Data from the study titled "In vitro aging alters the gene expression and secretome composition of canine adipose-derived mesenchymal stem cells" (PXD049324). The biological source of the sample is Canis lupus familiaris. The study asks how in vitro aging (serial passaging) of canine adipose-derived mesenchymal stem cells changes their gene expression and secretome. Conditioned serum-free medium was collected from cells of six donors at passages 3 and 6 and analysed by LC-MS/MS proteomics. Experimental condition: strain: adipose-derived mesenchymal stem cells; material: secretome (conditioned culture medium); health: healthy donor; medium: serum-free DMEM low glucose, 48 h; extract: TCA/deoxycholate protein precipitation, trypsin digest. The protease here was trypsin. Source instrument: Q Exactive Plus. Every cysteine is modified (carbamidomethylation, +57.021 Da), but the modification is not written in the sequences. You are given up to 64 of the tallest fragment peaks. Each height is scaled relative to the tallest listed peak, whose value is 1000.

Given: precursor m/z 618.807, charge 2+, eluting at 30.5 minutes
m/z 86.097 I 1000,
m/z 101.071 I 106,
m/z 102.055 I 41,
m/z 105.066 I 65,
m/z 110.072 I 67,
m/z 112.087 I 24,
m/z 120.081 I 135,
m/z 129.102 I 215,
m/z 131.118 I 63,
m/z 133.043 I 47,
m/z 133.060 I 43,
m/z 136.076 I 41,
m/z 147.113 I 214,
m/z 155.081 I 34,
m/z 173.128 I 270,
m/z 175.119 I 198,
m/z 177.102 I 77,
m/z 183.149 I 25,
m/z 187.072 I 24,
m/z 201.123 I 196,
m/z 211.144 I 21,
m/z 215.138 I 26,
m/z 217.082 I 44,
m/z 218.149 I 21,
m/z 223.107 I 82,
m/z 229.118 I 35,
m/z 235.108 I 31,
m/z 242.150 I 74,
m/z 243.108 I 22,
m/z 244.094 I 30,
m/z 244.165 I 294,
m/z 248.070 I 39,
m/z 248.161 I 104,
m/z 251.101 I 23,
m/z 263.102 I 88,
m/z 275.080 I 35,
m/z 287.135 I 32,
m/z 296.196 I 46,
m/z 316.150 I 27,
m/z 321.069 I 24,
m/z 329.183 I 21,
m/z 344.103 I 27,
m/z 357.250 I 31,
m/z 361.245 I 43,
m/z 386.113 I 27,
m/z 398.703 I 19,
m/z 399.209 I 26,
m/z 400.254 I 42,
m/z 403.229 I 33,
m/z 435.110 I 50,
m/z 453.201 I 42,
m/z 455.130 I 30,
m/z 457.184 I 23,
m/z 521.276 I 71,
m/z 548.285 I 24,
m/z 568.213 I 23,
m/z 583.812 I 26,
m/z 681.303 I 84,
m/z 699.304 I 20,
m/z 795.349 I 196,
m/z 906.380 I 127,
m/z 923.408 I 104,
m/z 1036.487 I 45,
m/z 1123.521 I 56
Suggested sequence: LSLQNCCLTK
Certainty: high
Formula: C50H89N15O17S2
Share of listed intensity explained: 62%
Cleavages seen: 9 of 9
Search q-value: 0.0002
Taxon: Canis lupus
Measured neutral mass: 1235.599 Da
Residues whose order the peaks leave open: none
Peak assignments: 86.097 is imm L/I | 101.071 is imm Q | 129.102 is y1-H2O | 133.043 is imm C(cam) | 147.113 is y1 | 173.128 is a2 | 201.123 is b2 | 215.138 is int(LT) | 242.150 is int(LQ) | 243.108 is int(QN) | 248.161 is y2 | 275.080 is int(NC) | 296.196 is b3-H2O | 321.069 is int(CC) | 329.183 is int(SLQ) | 361.245 is y3 | 435.110 is int(NCC) | 453.201 is y7-H2O++ | 521.276 is y4 | 681.303 is y5 | 795.349 is y6 | 906.380 is y7-NH3 | 923.408 is y7 | 1036.487 is y8 | 1123.521 is y9